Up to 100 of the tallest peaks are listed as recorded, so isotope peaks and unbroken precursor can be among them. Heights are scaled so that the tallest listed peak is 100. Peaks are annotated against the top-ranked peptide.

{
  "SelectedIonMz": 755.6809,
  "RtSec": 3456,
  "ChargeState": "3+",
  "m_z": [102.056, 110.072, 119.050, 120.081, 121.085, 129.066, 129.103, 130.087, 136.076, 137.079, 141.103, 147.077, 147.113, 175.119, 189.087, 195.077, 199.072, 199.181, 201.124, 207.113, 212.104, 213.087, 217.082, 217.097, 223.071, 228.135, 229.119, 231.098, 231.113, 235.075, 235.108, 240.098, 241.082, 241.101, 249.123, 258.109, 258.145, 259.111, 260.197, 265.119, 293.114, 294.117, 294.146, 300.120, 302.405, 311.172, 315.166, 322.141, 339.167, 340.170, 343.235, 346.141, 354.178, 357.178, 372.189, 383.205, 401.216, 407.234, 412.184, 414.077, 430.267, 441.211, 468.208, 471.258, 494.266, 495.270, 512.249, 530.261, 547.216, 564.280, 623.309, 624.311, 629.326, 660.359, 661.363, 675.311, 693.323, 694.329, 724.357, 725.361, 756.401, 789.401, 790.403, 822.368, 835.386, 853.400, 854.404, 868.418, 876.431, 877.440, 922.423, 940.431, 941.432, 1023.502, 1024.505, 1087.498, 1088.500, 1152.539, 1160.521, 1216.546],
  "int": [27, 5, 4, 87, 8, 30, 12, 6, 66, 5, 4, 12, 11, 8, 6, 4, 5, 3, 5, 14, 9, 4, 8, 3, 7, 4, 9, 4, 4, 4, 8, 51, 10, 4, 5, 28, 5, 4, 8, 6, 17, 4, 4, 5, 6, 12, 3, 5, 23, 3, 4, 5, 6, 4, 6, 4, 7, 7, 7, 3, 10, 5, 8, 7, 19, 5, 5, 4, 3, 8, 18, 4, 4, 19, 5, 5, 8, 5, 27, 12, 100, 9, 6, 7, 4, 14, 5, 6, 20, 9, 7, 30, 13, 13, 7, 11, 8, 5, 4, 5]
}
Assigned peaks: y1 at 147.113, y2 at 260.197, y3 at 407.234, y4 at 494.266, y5 at 623.309, y6 at 724.357, y7 at 853.400, y8 at 940.431, y9 at 1087.498, y10 at 1216.546, b2 at 258.109, b3 at 357.178, y1-H2O at 129.103, y1-NH3 at 130.087, y3-CH4SO at 343.235, y4-CH4SO at 430.267, y6-CH4SO at 660.359, y7-CH4SO at 789.401, y7-H2O at 835.386, y8-CH4SO at 876.431, y8-H2O at 922.423, y9-CH4SO at 1023.502, y10-CH4SO at 1152.539, b2-H2O at 240.098, b2-NH3 at 241.082, b3-H2O at 339.167, b4-H2O at 468.208, b7-H2O at 868.418, b9-H2O at 1160.521, a1 at 102.056, int. SE-CO at 189.087, int. SE-H2O at 199.072, int. VE-CO at 201.124, int. AY-CO at 207.113, int. ET-H2O at 213.087, int. SE at 217.082, int. QV at 228.135, int. VE at 229.119, int. ET at 231.098, int. SM[+15.9949] at 235.075, int. AY at 235.108, int. YE-CO at 265.119, int. YE at 293.114, int. SAY at 322.141, int. EK[+114.0429]-H2O at 354.178, int. EK[+114.0429] at 372.189, int. K[+114.0429]SA-H2O at 383.205, int. K[+114.0429]SA at 401.216, int. VEK[+114.0429] at 471.258, int. EK[+114.0429]SA at 530.261, int. K[+114.0429]SAY at 564.280, immonium F at 120.081, immonium Y at 136.076, immonium F isotope at 121.085, immonium Y isotope at 137.079, b2-H2O isotope at 241.101, b2 isotope at 259.111, int. YE isotope at 294.117, b3-H2O isotope at 340.170, y4 isotope at 495.270, y5 isotope at 624.311, y6-CH4SO isotope at 661.363, y6 isotope at 725.361, y7-CH4SO isotope at 790.403, y7 isotope at 854.404, y8-CH4SO isotope at 877.440, y8 isotope at 941.432, y9-CH4SO isotope at 1024.505, y9 isotope at 1088.500
Peptide matches:
1) EQVEK[+114.0429]SAYEFSETESM[+15.9949]LK [almost certain]
Precursor error: +2.4 ppm
Share of listed intensity explained: 74%
Source protein: Leukotriene A-4 hydrolase (LTA4H, P09960)
Order not shown by the fragments: E1-Q2, E4-Y8

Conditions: In terms of species, the sample is from Homo sapiens. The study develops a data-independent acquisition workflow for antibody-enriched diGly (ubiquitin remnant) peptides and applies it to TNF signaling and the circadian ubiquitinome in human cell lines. Lysis in SDC buffer, reduction/alkylation, trypsin/LysC digestion; basic reversed-phase fractionation into 96 fractions concatenated into pools; K-ε-GG antibody diGly enrichment; nanoLC (50 cm C18) on Q Exactive HF-X, DDA Top12 HCD for library. Conditions of this sample: strain: U2OS; material: cells; treatment: MG132 (proteasome inhibitor); dose: 10 µM; time: 4 h; medium: DMEM with 10% fetal bovine serum; extract: diGly (K-ε-GG) antibody enrichment; fraction: pool P1. Protease: trypsin. The experiment used HCD for fragmentation.